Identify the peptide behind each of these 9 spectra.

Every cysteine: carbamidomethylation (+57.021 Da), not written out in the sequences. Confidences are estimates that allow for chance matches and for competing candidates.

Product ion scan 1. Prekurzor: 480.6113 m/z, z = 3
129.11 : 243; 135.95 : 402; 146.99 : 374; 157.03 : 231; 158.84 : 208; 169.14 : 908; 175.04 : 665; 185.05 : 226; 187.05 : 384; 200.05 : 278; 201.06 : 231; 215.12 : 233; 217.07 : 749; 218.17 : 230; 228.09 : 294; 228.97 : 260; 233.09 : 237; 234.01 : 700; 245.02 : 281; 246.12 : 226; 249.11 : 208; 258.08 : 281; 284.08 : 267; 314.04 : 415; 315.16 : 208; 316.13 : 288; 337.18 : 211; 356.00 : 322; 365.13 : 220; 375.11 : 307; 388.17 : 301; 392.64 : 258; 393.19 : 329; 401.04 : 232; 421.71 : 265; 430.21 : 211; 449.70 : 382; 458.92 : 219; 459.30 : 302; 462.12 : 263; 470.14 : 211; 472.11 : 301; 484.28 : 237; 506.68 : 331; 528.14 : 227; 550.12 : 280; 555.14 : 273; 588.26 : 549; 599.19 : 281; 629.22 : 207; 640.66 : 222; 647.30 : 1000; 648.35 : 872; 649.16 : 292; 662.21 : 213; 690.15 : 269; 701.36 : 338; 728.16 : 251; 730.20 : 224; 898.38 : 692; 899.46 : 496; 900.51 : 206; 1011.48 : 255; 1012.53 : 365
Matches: {"LMAIIGGHPYLVR": "99%"}
Precursor error: +0.1 ppm
Interpreted peaks: 135.95 is Imm-Y, 157.03 is y1-H2O, 175.04 is y1, 217.07 is a2, 245.02 is b2, 316.13 is b3, 393.19 is y6^2, 421.71 is y7^2, 449.70 is y8^2, 506.68 is y9^2, 550.12 is y4, 599.19 is b6, 629.22 is y5-H2O, 647.30 is y5, 898.38 is y8, 899.46 is y8 isotope, 1011.48 is y9

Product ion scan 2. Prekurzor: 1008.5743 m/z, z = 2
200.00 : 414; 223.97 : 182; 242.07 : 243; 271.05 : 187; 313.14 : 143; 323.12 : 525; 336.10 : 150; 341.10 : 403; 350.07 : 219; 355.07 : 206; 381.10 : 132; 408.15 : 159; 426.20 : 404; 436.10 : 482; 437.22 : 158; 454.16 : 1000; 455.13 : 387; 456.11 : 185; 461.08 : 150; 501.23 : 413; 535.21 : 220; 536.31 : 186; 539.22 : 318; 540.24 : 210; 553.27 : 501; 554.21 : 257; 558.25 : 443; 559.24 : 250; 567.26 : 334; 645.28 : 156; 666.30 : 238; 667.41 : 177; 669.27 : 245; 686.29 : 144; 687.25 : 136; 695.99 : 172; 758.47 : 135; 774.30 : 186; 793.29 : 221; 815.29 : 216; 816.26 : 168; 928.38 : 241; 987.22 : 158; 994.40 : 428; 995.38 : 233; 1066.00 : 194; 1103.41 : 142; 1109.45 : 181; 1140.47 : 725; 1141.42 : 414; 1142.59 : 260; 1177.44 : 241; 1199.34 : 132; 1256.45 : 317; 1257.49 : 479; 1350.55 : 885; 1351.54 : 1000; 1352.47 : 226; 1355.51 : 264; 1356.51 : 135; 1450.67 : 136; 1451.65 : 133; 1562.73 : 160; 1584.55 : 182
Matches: {"IPGSVLVPLPDIEQGPGVTK": "99%"}
Precursor error: +1.9 ppm
Interpreted peaks: 355.07 is b4, 426.20 is a5, 436.10 is b5-H2O, 437.22 is b5-H2O isotope, 454.16 is b5, 455.13 is b5 isotope, 501.23 is y5, 539.22 is a6, 558.25 is y6, 567.26 is b6, 666.30 is b7, 669.27 is y7-NH3, 686.29 is y7, 815.29 is y8, 928.38 is y9, 1140.47 is y11, 1141.42 is y11 isotope, 1350.55 is y13, 1562.73 is y15

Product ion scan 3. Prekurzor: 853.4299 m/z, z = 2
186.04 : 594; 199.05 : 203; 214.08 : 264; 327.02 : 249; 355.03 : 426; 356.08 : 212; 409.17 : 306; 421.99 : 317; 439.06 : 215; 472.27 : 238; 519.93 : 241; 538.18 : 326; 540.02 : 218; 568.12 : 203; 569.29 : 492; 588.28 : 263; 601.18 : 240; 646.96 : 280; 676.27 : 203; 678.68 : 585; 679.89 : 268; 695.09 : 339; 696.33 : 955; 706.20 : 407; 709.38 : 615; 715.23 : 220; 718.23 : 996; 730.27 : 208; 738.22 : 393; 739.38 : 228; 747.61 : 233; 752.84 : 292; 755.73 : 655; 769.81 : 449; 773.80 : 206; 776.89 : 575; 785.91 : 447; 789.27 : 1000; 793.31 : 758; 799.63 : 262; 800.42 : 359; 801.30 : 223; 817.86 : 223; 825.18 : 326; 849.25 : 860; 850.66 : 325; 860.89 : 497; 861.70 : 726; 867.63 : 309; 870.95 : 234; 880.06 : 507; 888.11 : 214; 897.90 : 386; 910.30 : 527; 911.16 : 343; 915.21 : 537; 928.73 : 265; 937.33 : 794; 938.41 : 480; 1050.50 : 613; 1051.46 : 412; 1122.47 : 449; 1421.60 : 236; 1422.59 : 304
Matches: {"NVAGNEAIAQSIEYAR": "90%"}
Precursor error: +1.3 ppm
Interpreted peaks: 186.04 is a2, 214.08 is b2, 409.17 is y3, 439.06 is b5-NH3, 538.18 is y4, 568.12 is b6-NH3, 738.22 is y6, 739.38 is y6 isotope, 937.33 is y8, 938.41 is y8 isotope, 1050.50 is y9, 1051.46 is y9 isotope, 1421.60 is y13

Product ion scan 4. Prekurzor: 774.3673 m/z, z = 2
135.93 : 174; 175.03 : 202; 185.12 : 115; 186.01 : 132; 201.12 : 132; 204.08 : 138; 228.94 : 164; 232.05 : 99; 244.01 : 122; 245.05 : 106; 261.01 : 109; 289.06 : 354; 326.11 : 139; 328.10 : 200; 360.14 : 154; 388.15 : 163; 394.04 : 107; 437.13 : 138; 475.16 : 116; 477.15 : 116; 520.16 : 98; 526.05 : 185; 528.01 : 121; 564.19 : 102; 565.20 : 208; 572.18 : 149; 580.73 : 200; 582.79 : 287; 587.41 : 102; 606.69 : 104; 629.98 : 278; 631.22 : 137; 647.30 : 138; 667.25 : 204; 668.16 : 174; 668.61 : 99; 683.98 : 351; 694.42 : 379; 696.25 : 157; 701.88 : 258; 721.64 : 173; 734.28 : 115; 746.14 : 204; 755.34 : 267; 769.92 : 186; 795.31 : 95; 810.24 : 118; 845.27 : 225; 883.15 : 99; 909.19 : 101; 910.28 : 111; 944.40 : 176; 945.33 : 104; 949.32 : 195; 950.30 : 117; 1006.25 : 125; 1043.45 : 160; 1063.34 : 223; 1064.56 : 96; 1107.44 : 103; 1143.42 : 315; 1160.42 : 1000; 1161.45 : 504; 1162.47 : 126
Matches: {"SSNVPGGPGQAMNFGK": "99%"}
Precursor error: +0.1 ppm
Interpreted peaks: 175.03 is b2, 186.01 is y2-H2O, 204.08 is y2, 261.01 is a3, 289.06 is b3, 360.14 is a4, 388.15 is b4, 475.16 is y9^2, 580.73 is y12^2, 667.25 is y6, 696.25 is b8, 795.31 is y7, 949.32 is y9, 950.30 is y9 isotope, 1006.25 is y10, 1063.34 is y11, 1143.42 is y12-NH3, 1160.42 is y12, 1161.45 is y12 isotope

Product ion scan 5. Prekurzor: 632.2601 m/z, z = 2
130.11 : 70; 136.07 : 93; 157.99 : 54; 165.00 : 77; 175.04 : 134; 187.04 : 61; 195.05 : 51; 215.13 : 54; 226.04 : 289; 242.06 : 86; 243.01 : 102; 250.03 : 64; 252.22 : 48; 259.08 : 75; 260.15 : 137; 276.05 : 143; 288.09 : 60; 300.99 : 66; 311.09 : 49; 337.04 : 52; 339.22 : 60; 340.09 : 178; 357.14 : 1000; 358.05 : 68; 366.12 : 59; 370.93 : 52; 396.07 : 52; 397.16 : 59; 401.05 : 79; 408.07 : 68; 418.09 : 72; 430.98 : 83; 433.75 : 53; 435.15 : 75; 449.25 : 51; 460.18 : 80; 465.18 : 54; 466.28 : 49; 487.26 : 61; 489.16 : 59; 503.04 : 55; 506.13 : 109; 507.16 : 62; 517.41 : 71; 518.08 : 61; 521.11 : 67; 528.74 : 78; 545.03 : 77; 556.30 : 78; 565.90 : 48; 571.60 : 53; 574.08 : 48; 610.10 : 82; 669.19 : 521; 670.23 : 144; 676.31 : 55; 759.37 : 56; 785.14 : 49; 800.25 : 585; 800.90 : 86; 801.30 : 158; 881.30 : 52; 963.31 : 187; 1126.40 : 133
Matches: {"ADNYMYAMER": "99%"}
Precursor error: -0.3 ppm
Interpreted peaks: 136.07 is Imm-Y, 157.99 is y1-NH3, 175.04 is y1, 187.04 is b2, 300.99 is b3, 418.09 is y3-NH3, 435.15 is y3, 489.16 is y4-NH3, 506.13 is y4, 669.19 is y5, 670.23 is y5 isotope, 800.25 is y6, 963.31 is y7

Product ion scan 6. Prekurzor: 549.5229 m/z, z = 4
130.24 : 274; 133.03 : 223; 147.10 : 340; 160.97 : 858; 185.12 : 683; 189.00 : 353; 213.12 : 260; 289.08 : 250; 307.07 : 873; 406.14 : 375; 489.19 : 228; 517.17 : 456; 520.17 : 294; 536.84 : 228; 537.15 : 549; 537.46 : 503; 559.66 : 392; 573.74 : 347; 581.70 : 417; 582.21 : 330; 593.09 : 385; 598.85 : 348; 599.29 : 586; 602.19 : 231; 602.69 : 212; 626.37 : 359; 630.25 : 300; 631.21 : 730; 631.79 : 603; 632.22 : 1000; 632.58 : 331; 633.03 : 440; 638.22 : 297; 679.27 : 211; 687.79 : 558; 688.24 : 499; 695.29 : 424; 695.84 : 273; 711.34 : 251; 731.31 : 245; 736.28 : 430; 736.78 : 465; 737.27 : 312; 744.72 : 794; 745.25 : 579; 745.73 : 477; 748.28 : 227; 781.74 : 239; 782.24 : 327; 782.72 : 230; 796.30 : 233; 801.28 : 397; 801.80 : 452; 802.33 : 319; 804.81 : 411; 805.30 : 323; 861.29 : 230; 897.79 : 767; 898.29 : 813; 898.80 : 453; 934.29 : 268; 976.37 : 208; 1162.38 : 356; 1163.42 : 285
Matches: {"GMIVGEHNRPQDLDLNVCK": "99%"}
Precursor error: +0.1 ppm
Interpreted peaks: 147.10 is y1, 160.97 is a2, 189.00 is b2, 289.08 is y2-H2O, 307.07 is y2, 406.14 is y3, 520.17 is y4, 599.29 is y15^3, 632.22 is y16^3, 679.27 is y11^2, 731.31 is y6-NH3, 736.78 is y12^2, 748.28 is y6, 782.24 is b14^2, 804.81 is y13^2, 861.29 is y7, 898.29 is y15^2, 976.37 is y8

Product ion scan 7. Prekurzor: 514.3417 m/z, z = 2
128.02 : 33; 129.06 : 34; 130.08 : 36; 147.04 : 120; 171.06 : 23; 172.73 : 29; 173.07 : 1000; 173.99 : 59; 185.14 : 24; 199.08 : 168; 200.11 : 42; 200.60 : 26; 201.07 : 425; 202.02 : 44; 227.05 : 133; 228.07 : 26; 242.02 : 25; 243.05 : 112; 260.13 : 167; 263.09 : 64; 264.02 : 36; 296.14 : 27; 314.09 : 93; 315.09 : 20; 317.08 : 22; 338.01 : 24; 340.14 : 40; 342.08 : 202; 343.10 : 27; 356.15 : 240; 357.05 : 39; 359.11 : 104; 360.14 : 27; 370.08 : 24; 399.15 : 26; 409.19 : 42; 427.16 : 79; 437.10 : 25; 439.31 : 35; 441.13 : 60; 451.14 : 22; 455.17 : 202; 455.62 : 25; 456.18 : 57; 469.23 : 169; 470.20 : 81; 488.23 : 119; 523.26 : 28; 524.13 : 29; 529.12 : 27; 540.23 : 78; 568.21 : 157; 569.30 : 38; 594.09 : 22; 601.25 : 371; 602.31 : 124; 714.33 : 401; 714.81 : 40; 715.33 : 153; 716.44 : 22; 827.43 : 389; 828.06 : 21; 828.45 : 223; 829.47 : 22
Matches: {"SLLLLEVIK": "99%"}
Precursor error: -0.0 ppm
Interpreted peaks: 129.06 is y1-H2O, 147.04 is y1, 173.07 is a2, 201.07 is b2, 242.02 is y2-H2O, 243.05 is y2-NH3, 260.13 is y2, 296.14 is b3-H2O, 314.09 is b3, 342.08 is y3-NH3, 359.11 is y3, 360.14 is y3 isotope, 399.15 is a4, 409.19 is b4-H2O, 427.16 is b4, 488.23 is y4, 540.23 is b5, 601.25 is y5, 602.31 is y5 isotope, 714.33 is y6, 827.43 is y7

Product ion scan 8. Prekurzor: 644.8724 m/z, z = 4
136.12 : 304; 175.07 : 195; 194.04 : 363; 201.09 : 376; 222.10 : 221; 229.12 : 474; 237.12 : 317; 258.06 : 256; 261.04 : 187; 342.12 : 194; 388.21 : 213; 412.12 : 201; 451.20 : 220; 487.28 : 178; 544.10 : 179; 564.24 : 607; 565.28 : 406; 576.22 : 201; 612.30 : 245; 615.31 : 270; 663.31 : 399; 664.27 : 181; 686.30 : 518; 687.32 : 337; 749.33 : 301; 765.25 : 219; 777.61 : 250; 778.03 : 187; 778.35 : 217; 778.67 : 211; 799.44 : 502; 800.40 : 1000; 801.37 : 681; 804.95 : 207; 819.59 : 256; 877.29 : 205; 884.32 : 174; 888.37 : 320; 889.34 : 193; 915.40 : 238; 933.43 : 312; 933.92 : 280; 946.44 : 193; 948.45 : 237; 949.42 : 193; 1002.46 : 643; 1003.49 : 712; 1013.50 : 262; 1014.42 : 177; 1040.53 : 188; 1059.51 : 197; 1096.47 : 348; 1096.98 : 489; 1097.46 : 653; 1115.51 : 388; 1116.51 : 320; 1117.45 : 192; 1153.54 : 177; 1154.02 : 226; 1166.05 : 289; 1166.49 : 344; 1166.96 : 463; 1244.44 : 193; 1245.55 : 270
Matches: {"VENQLQVHRRYLAGLDTLLLPK": "90%"}
Precursor error: +0.3 ppm
Interpreted peaks: 136.12 is Imm-Y, 201.09 is a2, 229.12 is b2, 799.44 is y7, 933.43 is y16^2, 948.45 is b8, 1040.53 is y10, 1153.54 is y11, 1166.96 is b20^2

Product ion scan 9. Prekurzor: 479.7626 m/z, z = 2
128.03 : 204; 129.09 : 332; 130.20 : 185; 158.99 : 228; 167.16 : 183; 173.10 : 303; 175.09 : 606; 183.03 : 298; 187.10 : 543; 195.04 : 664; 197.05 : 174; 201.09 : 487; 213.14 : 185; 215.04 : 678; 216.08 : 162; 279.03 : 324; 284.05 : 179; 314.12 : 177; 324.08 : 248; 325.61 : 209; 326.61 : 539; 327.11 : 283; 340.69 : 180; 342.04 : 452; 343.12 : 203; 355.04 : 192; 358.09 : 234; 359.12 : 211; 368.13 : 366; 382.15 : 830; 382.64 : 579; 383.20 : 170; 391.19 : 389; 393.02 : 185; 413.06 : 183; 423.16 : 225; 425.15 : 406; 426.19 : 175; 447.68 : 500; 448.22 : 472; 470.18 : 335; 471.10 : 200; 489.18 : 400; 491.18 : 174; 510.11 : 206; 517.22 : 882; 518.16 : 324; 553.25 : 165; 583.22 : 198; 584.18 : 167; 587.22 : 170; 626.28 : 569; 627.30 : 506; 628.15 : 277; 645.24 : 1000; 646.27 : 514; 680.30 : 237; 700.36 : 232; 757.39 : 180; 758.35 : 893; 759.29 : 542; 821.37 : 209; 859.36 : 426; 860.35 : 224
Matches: {"HGFKPLM(ox)L": "90%"}
Precursor error: +0.0 ppm
Interpreted peaks: 167.16 is a2, 195.04 is b2, 279.03 is y2, 314.12 is a3, 324.08 is b3-H2O, 342.04 is b3, 382.64 is y6^2, 470.18 is b4, 489.18 is y4, 680.30 is b6, 821.37 is y7

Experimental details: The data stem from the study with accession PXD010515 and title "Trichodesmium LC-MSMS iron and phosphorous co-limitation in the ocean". Sampled organism(s): Trichodesmium erythraeum IMS101. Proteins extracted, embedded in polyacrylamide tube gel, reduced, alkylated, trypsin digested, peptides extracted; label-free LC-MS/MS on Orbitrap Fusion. Enzyme used for proteolysis: trypsin. The mass spectrometer was Orbitrap Fusion. The fragment scans are low resolution (about ±0.5 m/z).